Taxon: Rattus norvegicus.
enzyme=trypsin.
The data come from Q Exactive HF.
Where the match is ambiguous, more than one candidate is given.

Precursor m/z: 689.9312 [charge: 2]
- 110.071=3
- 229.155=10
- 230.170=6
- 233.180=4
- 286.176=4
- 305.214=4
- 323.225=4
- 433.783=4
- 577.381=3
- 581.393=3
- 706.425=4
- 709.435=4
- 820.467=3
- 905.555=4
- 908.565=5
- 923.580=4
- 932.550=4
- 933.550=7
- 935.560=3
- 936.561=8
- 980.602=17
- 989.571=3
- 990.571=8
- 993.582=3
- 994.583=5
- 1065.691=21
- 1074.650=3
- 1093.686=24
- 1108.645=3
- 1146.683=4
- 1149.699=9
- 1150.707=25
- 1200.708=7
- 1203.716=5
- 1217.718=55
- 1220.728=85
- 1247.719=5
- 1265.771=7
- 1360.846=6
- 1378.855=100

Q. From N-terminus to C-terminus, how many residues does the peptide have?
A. It contains 8 residues.

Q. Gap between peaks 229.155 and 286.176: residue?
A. Gap 57.021: glycine (G), residue mass 57.021.

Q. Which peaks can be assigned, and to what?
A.
y2 +PL: 229.155
y3 +G: 286.176
b3 +(tmtpro)-K(tmtpro)EG: 923.580
b4 +G: 980.602
b5 +L: 1093.686
b6 +G: 1150.707
a5: 1065.691
prec: 1378.855
tag ion: 305.214

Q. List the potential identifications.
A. {"(tmtpro)-K(tmtpro)EGGLGPL": "95%"}

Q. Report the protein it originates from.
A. Peroxiredoxin-2 (Prdx2, P35704), residues 92 to 99; it is shared, with other genes numbering 1.